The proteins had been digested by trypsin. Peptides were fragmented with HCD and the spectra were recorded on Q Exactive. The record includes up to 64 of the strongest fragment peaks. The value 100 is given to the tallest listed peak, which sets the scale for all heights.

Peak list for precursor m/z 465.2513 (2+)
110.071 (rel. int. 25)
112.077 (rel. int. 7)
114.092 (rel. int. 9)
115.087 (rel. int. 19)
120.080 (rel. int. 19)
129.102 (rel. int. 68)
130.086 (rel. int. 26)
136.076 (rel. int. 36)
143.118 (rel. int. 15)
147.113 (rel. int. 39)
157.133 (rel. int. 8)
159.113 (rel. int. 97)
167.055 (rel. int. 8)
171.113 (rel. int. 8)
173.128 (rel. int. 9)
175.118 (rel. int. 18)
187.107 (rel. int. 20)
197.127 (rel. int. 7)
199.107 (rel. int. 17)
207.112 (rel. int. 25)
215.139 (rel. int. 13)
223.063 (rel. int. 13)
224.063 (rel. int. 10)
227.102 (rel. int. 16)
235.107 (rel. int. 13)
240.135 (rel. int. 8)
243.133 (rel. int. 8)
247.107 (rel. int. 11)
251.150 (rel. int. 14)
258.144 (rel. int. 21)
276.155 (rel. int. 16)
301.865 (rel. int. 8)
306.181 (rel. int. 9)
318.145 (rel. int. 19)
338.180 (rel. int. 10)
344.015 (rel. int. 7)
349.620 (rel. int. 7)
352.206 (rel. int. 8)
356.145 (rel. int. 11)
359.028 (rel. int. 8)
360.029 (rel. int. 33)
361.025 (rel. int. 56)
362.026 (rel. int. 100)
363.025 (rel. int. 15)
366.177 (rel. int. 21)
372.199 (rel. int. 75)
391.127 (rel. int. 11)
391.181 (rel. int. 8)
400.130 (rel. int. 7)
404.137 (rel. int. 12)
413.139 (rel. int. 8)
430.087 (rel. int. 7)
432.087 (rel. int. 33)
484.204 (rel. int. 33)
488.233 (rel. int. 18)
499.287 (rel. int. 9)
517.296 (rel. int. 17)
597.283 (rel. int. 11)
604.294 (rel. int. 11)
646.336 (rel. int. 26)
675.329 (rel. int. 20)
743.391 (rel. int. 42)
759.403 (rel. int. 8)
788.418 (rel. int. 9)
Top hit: SVPEEQIK
Confidence: 95%
Molecular formula: C40H68N10O15
Intensity explained: 37%
Bond coverage: 4 of 7
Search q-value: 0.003
Termini: one end was not made by the enzyme
Peak labels:
110.071 (rel. int. 25) n/a
112.077 (rel. int. 7) n/a
114.092 (rel. int. 9) n/a
115.087 (rel. int. 19) n/a
120.080 (rel. int. 19) n/a
129.102 (rel. int. 68) y1-H2O
130.086 (rel. int. 26) y1-NH3
136.076 (rel. int. 36) n/a
143.118 (rel. int. 15) n/a
147.113 (rel. int. 39) y1
157.133 (rel. int. 8) n/a
159.113 (rel. int. 97) a2
167.055 (rel. int. 8) n/a
171.113 (rel. int. 8) n/a
173.128 (rel. int. 9) n/a
175.118 (rel. int. 18) n/a
187.107 (rel. int. 20) b2
197.127 (rel. int. 7) n/a
199.107 (rel. int. 17) n/a
207.112 (rel. int. 25) n/a
215.139 (rel. int. 13) n/a
223.063 (rel. int. 13) n/a
224.063 (rel. int. 10) n/a
227.102 (rel. int. 16) n/a
235.107 (rel. int. 13) n/a
240.135 (rel. int. 8) n/a
243.133 (rel. int. 8) n/a
247.107 (rel. int. 11) n/a
251.150 (rel. int. 14) n/a
258.144 (rel. int. 21) n/a
276.155 (rel. int. 16) n/a
301.865 (rel. int. 8) n/a
306.181 (rel. int. 9) n/a
318.145 (rel. int. 19) n/a
338.180 (rel. int. 10) n/a
344.015 (rel. int. 7) n/a
349.620 (rel. int. 7) n/a
352.206 (rel. int. 8) n/a
356.145 (rel. int. 11) int(PEE)
359.028 (rel. int. 8) n/a
360.029 (rel. int. 33) n/a
361.025 (rel. int. 56) n/a
362.026 (rel. int. 100) n/a
363.025 (rel. int. 15) n/a
366.177 (rel. int. 21) n/a
372.199 (rel. int. 75) y6++
391.127 (rel. int. 11) n/a
391.181 (rel. int. 8) n/a
400.130 (rel. int. 7) n/a
404.137 (rel. int. 12) n/a
413.139 (rel. int. 8) n/a
430.087 (rel. int. 7) n/a
432.087 (rel. int. 33) n/a
484.204 (rel. int. 33) int(PEEQ)
488.233 (rel. int. 18) n/a
499.287 (rel. int. 9) y4-H2O
517.296 (rel. int. 17) y4
597.283 (rel. int. 11) int(PEEQI)
604.294 (rel. int. 11) n/a
646.336 (rel. int. 26) y5
675.329 (rel. int. 20) n/a
743.391 (rel. int. 42) y6
759.403 (rel. int. 8) n/a
788.418 (rel. int. 9) n/a